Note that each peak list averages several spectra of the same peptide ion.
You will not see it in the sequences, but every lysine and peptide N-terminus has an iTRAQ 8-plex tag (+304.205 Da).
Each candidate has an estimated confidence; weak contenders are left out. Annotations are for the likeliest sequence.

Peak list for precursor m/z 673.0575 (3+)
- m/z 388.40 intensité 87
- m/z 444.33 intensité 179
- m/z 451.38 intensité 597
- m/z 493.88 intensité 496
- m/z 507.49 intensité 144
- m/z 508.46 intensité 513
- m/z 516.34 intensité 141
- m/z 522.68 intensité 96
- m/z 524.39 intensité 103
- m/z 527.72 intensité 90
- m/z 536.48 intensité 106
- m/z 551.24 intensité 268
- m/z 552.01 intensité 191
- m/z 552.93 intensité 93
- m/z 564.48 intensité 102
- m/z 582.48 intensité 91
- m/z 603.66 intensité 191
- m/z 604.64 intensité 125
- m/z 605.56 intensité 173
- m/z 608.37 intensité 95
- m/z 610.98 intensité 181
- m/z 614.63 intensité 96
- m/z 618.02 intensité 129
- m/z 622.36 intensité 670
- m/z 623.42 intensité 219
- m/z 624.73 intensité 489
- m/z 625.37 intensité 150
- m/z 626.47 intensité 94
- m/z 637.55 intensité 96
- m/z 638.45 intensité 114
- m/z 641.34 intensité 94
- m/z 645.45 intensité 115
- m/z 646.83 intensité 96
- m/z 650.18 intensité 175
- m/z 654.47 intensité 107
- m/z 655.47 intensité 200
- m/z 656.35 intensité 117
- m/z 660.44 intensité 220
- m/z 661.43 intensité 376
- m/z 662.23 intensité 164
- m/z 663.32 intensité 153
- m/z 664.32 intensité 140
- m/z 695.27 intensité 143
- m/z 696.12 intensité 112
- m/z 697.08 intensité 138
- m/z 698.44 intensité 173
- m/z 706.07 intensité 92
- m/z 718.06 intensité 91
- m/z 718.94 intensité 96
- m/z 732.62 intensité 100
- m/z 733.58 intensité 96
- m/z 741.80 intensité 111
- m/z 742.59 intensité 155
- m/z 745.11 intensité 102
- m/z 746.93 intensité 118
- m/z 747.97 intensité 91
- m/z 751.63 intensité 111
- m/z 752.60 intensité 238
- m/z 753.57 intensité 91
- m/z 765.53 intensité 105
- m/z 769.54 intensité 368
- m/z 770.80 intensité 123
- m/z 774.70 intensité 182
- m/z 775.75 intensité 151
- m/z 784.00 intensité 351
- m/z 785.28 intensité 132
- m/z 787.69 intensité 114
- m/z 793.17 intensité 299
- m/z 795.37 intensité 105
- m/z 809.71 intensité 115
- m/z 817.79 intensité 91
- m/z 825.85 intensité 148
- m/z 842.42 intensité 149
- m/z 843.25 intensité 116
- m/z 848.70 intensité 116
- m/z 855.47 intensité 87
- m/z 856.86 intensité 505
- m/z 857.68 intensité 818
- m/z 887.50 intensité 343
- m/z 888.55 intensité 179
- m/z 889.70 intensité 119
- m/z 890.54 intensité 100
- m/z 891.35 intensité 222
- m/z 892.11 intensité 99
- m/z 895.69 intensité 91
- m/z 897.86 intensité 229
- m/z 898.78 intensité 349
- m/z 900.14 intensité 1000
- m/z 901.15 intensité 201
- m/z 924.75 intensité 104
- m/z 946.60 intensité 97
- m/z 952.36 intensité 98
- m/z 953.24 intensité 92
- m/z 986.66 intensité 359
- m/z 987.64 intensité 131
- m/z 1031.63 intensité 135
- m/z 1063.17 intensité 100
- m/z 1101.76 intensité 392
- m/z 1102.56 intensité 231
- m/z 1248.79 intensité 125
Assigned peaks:
- y3 or y8^2, 622.36
- y1, 451.38
- y2, 508.46
- b6^2, 493.88
- b8^2, 624.73
- b7, 1101.76
- b3, 661.43
- y4, 769.54
- b6, 986.66
- b11^2, 784.00
- b5, 887.50
- b7+i, 1102.56
- b5+i, 888.55
- b9^2, 698.44
- b3+i, 662.23
- y6^2 or b2-NH3, 516.34
- y6, 1031.63
- b6+i, 987.64
- b8, 1248.79
Putative peptide: VQ(+0.98)QLLVDFFNGK
Confidence: 55%
Next best: VQQ(+0.98)LLVDFFNGK 40%

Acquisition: Organism(s): Arabidopsis thaliana. Precursor fragmentation: CID. Expect fragment mass errors of up to 0.5 m/z.